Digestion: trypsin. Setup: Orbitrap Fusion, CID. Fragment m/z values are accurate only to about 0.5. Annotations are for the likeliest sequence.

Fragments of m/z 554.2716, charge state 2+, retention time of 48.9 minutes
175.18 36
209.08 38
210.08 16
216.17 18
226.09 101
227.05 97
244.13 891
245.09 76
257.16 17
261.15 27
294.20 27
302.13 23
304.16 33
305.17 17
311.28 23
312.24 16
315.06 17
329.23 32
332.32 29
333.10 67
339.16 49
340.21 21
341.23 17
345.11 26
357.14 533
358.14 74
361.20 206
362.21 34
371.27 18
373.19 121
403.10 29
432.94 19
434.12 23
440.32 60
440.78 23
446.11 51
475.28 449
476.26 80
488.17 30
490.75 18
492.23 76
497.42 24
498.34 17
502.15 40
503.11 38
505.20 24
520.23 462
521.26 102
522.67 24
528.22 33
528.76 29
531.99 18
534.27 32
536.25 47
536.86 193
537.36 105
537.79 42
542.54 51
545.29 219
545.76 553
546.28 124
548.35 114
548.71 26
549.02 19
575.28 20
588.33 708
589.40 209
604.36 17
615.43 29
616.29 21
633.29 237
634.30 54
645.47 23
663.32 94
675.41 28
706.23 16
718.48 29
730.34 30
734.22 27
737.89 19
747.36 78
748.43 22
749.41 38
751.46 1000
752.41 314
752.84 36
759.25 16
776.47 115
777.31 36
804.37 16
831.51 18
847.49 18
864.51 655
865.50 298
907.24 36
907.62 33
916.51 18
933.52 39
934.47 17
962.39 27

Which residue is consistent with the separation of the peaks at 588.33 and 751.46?
Spacing 163.13 -> tyrosine (Y), residue mass 163.06.

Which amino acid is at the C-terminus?
R, that is, arginine.

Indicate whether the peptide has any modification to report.
No, none to report.

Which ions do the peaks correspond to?
175.18 -> y1 +R, 304.16 -> y2 +E, 361.20 -> y3 +G, 475.28 -> y4 +N, 588.33 -> y5 +L, 751.46 -> y6 +Y, 864.51 -> y7 +L, 244.13 -> b2 +DQ, 357.14 -> b3 +L, 520.23 -> b4 +Y, 633.29 -> b5 +L, 747.36 -> b6 +N, 804.37 -> b7 +G, 933.52 -> b8 +E, 226.09 -> b2-H2O, 339.16 -> b3-H2O, 502.15 -> b4-H2O, 615.43 -> b5-H2O, 730.34 -> b6-NH3, 329.23 -> a3, 492.23 -> a4, 545.76 -> prec-H2O 2+, 358.14 -> b3 isotope, 362.21 -> y3 isotope, 476.26 -> y4 isotope, 521.26 -> b4 isotope, 589.40 -> y5 isotope, 634.30 -> b5 isotope, 748.43 -> b6 isotope, 752.41 -> y6 isotope, 865.50 -> y7 isotope, 934.47 -> b8 isotope

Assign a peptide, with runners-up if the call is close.
DQLYLNGER (0.99)

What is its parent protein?
T-complex protein 1 subunit alpha (AB1Y20_007329, A0AB34IV01), residues 6 to 14.

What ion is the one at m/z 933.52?
Peak m/z 933.52 -> b8: the first 8 residues (DQLYLNGE), charge 1+.

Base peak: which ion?
That peak, m/z 751.46, is y6: the last 6 residues (YLNGER), charge 1+.

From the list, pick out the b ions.
b2, b3, b4, b5, b6, b7 and b8.